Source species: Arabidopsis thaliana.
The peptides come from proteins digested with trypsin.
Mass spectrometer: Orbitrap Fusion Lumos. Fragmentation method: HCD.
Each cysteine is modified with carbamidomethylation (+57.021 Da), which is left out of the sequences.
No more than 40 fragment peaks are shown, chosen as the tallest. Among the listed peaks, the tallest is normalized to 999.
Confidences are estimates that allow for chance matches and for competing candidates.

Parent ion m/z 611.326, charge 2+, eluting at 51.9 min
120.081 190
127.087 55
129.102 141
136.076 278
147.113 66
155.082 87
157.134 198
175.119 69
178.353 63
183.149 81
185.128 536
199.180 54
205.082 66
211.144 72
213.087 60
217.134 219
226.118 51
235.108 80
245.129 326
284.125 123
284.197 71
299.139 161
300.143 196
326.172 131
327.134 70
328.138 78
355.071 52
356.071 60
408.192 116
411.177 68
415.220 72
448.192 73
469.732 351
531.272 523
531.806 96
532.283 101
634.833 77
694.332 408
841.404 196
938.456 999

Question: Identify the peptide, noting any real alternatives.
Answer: ALVPFYPMAGR
Confidence: 0.99

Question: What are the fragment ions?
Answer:
y1+ 175.12
y5+ 531.27
y6+ 694.33
y7+ 841.40
y8+ 938.46
y8++ 469.73
b2+ 185.13
b3+ 284.20
a2+ 157.13
internal PF-CO 217.13
internal PF 245.13
internal PFY 408.19
Imm-F 120.08
Imm-Y 136.08